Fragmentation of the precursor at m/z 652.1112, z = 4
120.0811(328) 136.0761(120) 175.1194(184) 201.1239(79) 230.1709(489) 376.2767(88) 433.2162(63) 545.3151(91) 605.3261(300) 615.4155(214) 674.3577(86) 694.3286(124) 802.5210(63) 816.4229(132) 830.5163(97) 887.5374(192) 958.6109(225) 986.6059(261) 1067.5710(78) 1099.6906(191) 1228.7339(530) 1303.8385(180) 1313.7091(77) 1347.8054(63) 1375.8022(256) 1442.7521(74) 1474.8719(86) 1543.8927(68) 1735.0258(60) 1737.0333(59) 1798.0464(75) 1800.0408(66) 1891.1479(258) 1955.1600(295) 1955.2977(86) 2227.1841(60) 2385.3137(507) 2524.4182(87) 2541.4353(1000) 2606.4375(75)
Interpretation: [TMT6plex]-K[TMT6plex]NEGVIEFVSYSDM[Oxidation]K[TMT6plex]R [secure, 99%]
Modifications: a TMT 6/10/11-plex tag on the N-terminus, a TMT 6/10/11-plex tag on K1, oxidation on M14 and a TMT 6/10/11-plex tag on K15
Formula: C107[13C]12H192N25[15N]3O34S
Theoretical neutral mass: 2604.4190 Da
Precursor mass error: -1.3 ppm
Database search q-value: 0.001
Residues whose order the peaks leave open: K1-E3, S10-K15
Peak labels:
m/z 1228.7339: b7
m/z 230.1709: intact tag
m/z 120.0811: immonium F
m/z 986.6059: b5
m/z 1375.8022: b8
m/z 958.6109: a5
m/z 615.4155: y3-CH4SO
m/z 887.5374: b4
m/z 1099.6906: b6
m/z 175.1194: y1
m/z 136.0761: immonium Y
m/z 830.5163: b3
m/z 1474.8719: b9
m/z 1067.5710: y7-CH4SO
m/z 1313.7091: y9-CH4SO
m/z 1442.7521: y10-CH4SO
m/z 1543.8927: b10-H2O
m/z 1347.8054: a8
m/z 802.5210: a3

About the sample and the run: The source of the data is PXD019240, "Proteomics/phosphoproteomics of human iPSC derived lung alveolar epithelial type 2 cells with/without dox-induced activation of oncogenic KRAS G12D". Source species: Homo sapiens. Protein digestion was performed with trypsin. Instrument = Q Exactive HF-X. Where isotope peaks gave a fragment's charge, it was converted to its singly charged m/z.